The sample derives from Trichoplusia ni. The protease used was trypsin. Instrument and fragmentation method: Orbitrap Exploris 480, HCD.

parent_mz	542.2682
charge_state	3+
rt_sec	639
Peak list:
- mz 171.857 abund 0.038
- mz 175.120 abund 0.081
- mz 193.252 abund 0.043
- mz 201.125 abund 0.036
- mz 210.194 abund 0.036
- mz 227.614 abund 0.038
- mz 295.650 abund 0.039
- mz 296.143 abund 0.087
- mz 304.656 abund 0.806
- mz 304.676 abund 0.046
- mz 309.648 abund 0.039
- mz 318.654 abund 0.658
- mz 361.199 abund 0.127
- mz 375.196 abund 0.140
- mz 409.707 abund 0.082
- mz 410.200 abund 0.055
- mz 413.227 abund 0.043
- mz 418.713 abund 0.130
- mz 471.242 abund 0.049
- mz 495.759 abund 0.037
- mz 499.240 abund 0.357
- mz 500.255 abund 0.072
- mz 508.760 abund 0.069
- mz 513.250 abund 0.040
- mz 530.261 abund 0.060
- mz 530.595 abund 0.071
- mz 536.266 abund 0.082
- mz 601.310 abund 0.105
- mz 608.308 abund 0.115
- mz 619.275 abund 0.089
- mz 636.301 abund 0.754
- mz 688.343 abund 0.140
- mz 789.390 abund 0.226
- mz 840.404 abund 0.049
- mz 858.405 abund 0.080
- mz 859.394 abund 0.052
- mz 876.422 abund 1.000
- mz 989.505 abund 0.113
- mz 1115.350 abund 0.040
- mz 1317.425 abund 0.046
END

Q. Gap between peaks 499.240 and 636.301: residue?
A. The gap amounts to 137.061; the matching residue is histidine (H) at residue mass 137.059.

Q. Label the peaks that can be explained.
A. 175.120 y1 +R, 413.227 y3 +HT, 500.255 y4 +S, 601.310 y5 +T, 688.343 y6 +S, 789.390 y7 +T, 876.422 y8 +S, 989.505 y9 +I, 499.240 b4, 636.301 b5 +H, 318.654 b5²⁺, 375.196 b6²⁺ +I, 418.713 b7²⁺ +S, 858.405 y8-H2O, 859.394 y8-NH3, 619.275 b5-NH3, 309.648 b5-H2O²⁺, 409.707 b7-H2O²⁺, 410.200 b7-NH3²⁺, 471.242 a4, 608.308 a5, 536.266 precursor-H2O³⁺, 201.125 int(IS)

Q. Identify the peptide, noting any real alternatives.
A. NRNNHISTSTSHTR 99%

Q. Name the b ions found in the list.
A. b4, b5, b6 and b7.

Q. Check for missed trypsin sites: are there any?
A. The count is 1, after R2.